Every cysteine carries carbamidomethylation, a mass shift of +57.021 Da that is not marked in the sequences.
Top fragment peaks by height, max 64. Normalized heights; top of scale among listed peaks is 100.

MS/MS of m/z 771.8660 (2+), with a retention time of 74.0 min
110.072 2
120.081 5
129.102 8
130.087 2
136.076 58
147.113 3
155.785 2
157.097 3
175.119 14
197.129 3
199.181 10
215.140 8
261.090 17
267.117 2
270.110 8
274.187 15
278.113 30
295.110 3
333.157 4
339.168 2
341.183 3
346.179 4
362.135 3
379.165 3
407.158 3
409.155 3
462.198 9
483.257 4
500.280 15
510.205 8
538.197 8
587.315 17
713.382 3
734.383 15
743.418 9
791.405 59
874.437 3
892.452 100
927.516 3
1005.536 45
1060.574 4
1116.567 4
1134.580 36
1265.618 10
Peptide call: GGYMEITGFSPEVR
Match confidence: near certain, 99%
Modified residues: none; Elemental formula: C68H103N17O22S; Precursor mass error: -0.6 ppm; Matched intensity: 84%; Bond coverage: 10 of 13; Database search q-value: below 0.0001; Protein: alanine transaminase (A0A3Q7GY85); Location: 335-348; Organism: Solanum lycopersicum
Annotated peaks: 175.119 -> y1, 274.187 -> y2, 500.280 -> y4, 587.315 -> y5, 734.383 -> y6, 791.405 -> y7, 892.452 -> y8, 1005.536 -> y9, 1134.580 -> y10, 1265.618 -> y11, 278.113 -> b3, 409.155 -> b4, 538.197 -> b5, 483.257 -> y4-17, 874.437 -> y8-18, 1116.567 -> y10-18, 510.205 -> a5, 197.129 -> int IT-18, 215.140 -> int IT, 261.090 -> int ME, 267.117 -> int YM-28, 295.110 -> int YM, 120.081 -> F immonium, 136.076 -> Y immonium

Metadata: Sample organism: Solanum lycopersicum. Sample details: strain: Micro-Tom; material: stamens from 10 mm floral buds. The protein sample was treated with trypsin for digestion. The experiment used Q Exactive as its mass spectrometer.